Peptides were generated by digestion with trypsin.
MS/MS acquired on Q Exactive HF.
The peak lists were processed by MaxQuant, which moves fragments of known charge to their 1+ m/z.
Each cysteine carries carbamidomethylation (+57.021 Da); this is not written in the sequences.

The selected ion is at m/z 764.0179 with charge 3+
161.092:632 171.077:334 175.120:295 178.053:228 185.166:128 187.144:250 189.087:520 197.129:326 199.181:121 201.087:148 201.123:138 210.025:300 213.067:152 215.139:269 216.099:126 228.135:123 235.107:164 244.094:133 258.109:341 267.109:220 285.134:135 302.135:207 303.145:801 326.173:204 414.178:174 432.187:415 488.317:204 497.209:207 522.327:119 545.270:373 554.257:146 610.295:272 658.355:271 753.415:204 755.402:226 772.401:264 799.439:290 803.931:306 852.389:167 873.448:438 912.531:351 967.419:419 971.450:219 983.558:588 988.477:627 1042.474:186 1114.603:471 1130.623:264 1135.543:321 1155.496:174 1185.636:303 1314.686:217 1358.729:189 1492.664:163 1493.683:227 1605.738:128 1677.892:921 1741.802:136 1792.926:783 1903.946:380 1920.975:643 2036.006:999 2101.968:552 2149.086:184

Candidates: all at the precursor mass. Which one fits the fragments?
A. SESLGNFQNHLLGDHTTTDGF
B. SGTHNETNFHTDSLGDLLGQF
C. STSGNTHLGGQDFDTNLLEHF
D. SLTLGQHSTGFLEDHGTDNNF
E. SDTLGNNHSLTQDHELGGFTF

STSGNTHLGGQDFDTNLLEHF, listed as C. Ion matches (b and y): 0 for A, 1 for B, 13 for C, 1 for D and 0 for E.

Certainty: very strong
Fragment ions: {"303.145": "y2", "432.187": "y3", "545.270": "y4", "658.355": "y5", "772.401": "y6", "873.448": "y7", "988.477": "y8", "1135.543": "y9", "1492.664": "y13", "1605.738": "y14", "2101.968": "y19", "189.087": "b2", "1155.496": "b12", "285.134": "y2-H2O", "414.178": "y3-H2O", "971.450": "y8-NH3", "1042.474": "y19-H2O^2", "171.077": "b2-H2O", "258.109": "b3-H2O", "161.092": "a2", "228.135": "internal LGG"}